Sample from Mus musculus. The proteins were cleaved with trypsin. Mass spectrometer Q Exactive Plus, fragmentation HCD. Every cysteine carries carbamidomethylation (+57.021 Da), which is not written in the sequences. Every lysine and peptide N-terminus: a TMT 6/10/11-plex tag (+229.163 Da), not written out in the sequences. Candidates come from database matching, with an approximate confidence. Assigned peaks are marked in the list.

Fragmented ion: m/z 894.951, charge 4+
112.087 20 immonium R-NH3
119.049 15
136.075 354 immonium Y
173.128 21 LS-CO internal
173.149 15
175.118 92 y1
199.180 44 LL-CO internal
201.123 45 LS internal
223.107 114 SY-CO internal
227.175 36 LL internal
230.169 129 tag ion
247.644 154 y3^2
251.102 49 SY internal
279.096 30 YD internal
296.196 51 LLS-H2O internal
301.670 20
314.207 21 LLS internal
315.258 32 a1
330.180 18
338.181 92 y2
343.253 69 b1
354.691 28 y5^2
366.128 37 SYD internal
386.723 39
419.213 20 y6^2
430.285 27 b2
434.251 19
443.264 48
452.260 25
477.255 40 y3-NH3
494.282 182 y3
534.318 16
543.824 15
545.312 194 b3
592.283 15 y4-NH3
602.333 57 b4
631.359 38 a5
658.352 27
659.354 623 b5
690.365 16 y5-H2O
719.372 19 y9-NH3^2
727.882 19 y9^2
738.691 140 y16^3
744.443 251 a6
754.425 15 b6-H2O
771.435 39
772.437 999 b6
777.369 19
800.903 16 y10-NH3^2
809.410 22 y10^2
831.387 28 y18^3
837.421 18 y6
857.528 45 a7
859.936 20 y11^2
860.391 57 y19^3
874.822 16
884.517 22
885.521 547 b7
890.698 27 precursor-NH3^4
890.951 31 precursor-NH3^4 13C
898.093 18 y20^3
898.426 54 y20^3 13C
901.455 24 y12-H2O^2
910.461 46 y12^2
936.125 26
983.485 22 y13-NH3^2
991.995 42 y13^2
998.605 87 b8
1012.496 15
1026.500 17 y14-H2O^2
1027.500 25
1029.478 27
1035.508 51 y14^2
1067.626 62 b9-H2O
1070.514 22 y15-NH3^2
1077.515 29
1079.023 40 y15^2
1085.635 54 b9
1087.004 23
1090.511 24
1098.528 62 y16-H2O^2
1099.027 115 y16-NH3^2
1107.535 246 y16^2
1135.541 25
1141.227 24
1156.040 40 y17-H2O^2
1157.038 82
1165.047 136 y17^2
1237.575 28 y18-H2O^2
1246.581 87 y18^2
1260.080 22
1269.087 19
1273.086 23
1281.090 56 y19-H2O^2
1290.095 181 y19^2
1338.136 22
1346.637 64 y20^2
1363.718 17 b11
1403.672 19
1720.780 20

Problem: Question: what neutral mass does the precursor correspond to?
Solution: 3575.775 Da [(m/z − 1.00728) × 4].

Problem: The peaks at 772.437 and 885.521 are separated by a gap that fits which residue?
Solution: The gap comes to 113.084. The residue that fits is leucine or isoleucine (L/I), residue mass 113.084.

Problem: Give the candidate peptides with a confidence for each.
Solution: LSDGGLLLSYDGSSYTTYMKEEVDRYR
Conf.: 0.99

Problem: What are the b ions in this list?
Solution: b1, b2, b3, b4, b5, b6, b7, b8, b9 and b11.

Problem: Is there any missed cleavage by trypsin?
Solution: Cleavage was missed after K20 and R25, for a total of 2.

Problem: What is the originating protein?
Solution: Acetyl-CoA carboxylase 1 (Acaca, Q5SWU9), residues 708 to 734.